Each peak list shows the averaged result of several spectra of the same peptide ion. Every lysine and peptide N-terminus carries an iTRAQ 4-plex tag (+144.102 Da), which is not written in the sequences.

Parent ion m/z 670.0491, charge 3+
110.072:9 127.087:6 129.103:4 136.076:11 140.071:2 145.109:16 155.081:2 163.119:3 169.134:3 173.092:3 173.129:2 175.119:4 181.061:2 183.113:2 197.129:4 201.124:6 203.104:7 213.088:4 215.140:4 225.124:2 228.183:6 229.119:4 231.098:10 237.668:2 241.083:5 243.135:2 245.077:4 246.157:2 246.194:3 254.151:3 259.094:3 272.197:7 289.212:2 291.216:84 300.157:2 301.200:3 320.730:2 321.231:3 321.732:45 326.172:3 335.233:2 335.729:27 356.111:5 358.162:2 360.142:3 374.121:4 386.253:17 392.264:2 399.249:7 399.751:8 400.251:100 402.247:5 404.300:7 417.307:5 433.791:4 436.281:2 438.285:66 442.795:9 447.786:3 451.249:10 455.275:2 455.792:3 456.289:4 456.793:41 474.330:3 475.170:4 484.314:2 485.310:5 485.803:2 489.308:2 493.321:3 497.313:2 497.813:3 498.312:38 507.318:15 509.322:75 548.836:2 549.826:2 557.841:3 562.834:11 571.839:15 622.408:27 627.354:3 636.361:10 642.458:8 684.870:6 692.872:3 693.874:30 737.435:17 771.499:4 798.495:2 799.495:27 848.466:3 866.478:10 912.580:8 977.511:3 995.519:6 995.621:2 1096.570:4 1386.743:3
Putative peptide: KGPVELTEEDIAFK
Posterior probability: 0.99
Competing matches: none
Modified residues: only the fixed ones | Formula: C83[13C]9H150N19[15N]3O27 | Monoisotopic mass: 2007.1254 Da | Share of listed intensity explained: 76% | Bond coverage: 12 of 13
Peak labels: 127.087 (GP-CO internal) | 145.109 (whole tag) | 155.081 (GP internal) | 169.134 (PV-CO internal) | 197.129 (PV internal) | 201.124 (VE-CO internal) | 203.104 (TE-CO internal) | 213.088 (TE-H2O internal) | 215.140 (LT internal) | 225.124 (EL-H2O internal) | 229.119 (VE internal) | 231.098 (TE internal) | 237.668 (b2²⁺) | 241.083 (EE-H2O internal) | 243.135 (EL internal) | 245.077 (ED internal) | 254.151 (GPV internal) | 259.094 (EE internal) | 291.216 (y1) | 300.157 (DIA internal) | 326.172 (PVE internal) | 335.729 (b4²⁺) | 356.111 (EED-H2O internal) | 358.162 (EDI internal) | 360.142 (TEE internal) | 374.121 (EED internal) | 400.251 (b5²⁺) | 417.307 (b1) | 438.285 (y2) | 447.786 (b6-H2O²⁺) | 456.793 (b6²⁺) | 474.330 (b2) | 475.170 (TEED internal) | 498.312 (b7-H2O²⁺) | 507.318 (b7²⁺) | 509.322 (y3) | 562.834 (b8-H2O²⁺) | 571.839 (b8²⁺) | 622.408 (y4) | 627.354 (b9-H2O²⁺) | 636.361 (b9²⁺) | 684.870 (b10-H2O²⁺) | 693.874 (b10²⁺) | 737.435 (y5) | 771.499 (a5) | 799.495 (b5) | 848.466 (y6-H2O) | 866.478 (y6) | 912.580 (b6) | 977.511 (y7-H2O) | 995.519 (y7) | 995.621 (b7-H2O) | 1096.570 (y8) | 1386.743 (b10)

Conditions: The sample was prepared from Plasmodium falciparum. The fragmentation method was HCD.